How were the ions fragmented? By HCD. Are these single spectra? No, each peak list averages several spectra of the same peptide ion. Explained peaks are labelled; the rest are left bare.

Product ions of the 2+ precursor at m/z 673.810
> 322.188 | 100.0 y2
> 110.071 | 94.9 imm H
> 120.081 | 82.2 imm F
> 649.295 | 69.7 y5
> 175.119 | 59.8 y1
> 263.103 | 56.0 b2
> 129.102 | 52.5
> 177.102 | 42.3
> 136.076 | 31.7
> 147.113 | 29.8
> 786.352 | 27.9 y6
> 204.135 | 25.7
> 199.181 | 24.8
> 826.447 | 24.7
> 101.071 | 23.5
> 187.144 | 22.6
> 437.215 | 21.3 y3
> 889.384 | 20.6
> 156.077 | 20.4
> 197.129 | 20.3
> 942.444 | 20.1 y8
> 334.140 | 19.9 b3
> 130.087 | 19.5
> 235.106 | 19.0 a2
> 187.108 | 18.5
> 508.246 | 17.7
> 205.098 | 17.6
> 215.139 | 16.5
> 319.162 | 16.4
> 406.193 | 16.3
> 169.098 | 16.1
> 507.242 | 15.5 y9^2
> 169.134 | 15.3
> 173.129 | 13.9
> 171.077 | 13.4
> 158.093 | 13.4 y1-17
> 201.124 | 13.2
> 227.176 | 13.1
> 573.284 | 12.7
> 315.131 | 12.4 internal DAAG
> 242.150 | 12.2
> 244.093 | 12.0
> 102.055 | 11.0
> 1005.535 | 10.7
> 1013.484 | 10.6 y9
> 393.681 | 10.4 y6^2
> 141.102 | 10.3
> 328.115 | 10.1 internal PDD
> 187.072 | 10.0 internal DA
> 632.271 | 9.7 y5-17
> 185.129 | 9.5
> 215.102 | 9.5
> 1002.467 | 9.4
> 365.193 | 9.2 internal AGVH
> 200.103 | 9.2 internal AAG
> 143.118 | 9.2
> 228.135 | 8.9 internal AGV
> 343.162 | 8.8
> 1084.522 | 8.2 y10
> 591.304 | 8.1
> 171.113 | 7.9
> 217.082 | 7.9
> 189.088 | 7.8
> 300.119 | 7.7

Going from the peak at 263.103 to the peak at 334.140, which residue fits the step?
Observed 71.037, residue mass 71.037, matched to alanine (A).

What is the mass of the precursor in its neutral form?
Result 1345.605 Da; calc: (m/z − 1.00728) × 2.

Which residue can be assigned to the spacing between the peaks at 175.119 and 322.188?
Between the peaks lies a gap of 147.069, matching phenylalanine (F), for which the residue mass is 147.068.

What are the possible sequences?
FDAAGVHPDDFR (confidence 0.99)